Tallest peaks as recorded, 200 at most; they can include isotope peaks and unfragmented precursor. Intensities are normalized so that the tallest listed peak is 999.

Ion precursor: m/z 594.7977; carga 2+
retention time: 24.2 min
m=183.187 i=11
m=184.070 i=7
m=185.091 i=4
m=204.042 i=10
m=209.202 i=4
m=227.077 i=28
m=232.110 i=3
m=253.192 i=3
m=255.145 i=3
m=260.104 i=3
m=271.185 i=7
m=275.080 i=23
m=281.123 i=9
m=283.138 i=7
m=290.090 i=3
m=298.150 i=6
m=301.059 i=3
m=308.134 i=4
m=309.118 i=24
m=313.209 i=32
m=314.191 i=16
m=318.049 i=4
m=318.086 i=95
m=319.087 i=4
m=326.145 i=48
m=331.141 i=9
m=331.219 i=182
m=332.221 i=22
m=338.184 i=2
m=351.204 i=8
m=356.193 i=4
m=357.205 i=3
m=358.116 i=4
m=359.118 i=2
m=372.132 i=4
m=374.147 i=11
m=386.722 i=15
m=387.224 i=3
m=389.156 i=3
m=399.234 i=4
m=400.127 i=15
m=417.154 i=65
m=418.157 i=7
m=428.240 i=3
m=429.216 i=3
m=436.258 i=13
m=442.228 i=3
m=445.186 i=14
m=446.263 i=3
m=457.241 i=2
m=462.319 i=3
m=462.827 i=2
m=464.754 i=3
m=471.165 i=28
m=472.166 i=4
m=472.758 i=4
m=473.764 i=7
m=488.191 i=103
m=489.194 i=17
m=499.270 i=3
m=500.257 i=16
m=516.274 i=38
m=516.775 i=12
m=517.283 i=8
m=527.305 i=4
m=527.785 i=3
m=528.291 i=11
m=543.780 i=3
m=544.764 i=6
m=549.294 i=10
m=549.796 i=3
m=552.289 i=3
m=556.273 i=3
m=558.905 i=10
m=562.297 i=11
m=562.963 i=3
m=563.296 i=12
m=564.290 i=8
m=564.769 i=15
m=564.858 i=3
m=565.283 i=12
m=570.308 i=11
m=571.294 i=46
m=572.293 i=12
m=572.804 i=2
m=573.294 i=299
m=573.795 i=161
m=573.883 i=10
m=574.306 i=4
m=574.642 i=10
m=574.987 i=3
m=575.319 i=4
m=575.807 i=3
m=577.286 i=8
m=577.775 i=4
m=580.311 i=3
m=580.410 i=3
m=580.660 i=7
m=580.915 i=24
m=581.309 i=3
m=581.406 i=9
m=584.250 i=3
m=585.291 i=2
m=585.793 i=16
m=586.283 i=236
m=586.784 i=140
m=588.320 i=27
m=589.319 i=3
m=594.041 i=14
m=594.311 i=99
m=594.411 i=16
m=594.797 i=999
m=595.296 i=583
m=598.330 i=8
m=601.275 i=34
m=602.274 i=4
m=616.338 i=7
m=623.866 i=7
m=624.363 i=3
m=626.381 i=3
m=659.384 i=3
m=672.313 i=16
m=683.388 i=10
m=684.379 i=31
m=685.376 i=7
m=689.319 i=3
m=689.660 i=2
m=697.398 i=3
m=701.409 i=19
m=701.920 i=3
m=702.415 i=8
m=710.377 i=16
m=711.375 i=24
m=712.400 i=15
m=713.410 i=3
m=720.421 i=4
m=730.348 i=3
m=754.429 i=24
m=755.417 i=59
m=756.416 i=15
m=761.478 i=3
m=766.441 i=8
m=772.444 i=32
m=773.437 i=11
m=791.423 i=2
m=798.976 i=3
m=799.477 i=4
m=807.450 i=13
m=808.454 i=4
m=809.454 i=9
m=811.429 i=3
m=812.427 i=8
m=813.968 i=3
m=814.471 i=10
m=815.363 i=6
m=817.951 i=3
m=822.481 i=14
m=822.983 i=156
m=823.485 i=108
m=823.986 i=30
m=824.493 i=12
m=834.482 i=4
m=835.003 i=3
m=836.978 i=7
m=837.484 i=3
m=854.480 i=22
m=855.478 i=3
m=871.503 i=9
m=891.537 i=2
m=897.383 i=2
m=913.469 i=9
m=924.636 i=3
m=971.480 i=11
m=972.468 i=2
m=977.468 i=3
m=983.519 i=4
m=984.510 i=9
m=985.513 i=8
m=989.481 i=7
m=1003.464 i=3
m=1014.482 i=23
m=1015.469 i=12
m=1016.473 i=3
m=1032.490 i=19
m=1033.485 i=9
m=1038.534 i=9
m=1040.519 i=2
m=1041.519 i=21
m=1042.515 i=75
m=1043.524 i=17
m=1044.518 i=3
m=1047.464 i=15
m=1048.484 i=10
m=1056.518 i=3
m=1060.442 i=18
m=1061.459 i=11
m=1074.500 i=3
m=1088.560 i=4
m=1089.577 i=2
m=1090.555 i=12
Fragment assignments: y2 +RR at 331.219 | y5 +AAD at 588.320 | y6 +I at 701.409 | y6^2 at 351.204 | y7 +A at 772.444 | y7^2 at 386.722 | y8 +V at 871.503 | y8^2 at 436.258 | y9^2 +C(cam) at 516.274 | b2 +(carb)-NC(cam) at 318.086 | b3 +V at 417.154 | b4 +A at 488.191 | b5 +I at 601.275 | b6 +A at 672.313 | b9 +ADR at 1014.482 | y2-18 at 313.209 | y2-17 at 314.191 | y3-18 at 428.240 | y3-17 at 429.216 | y4-18 at 499.270 | y4-17 at 500.257 | y5-18 at 570.308 | y5-17 at 571.294 | y6-18 at 683.388 | y6-17 at 684.379 | y7-18 at 754.429 | y7-17 at 755.417 | y8-17 at 854.480 | b2-17 at 301.059 | b3-17 at 400.127 | b4-17 at 471.165 | b5-17 at 584.250 | a2 at 290.090 | a3 at 389.156 | precursor-18^2 at 585.793 | precursor-17^2 at 586.283 | precursor^2 at 594.797 | int. C(cam)V-28 at 232.110 | int. C(cam)V at 260.104 | int. C(cam)VA at 331.141 | b2+i at 319.087 | y2+i at 332.221 | y7^2+i at 387.224 | b3+i at 418.157 | b4-17+i at 472.166 | b4+i at 489.194 | y9^2+i at 516.775 | y5-17+i at 572.293 | precursor-17^2+i at 586.784 | y5+i at 589.319 | precursor^2+i at 595.296 | b5+i at 602.274 | y6+i at 702.415 | y7-17+i at 756.416 | y8-17+i at 855.478
Call: (carb)-NC(cam)VAIAADRR 99%
PTMs: carbamylation on the N-terminus and carbamidomethylation on C2
Calculated mass: 1187.5829 Da
Matched intensity: 62%
Source protein: Proteasome subunit beta type-3 (PSMB3, P49720)
Residues: 18-27
Taxon: Homo sapiens
Precursor neutral mass: 1187.581 Da
Stretches of unproven order: A7-D8

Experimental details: The sample was obtained from Homo sapiens. Sample conditions: strain: BT-474; material: cultured breast cancer cells; extract: full proteome, hydrophilic strong anion exchange fractionation; fraction: 1. Peptides were generated by digestion with trypsin. The fragments were produced by HCD.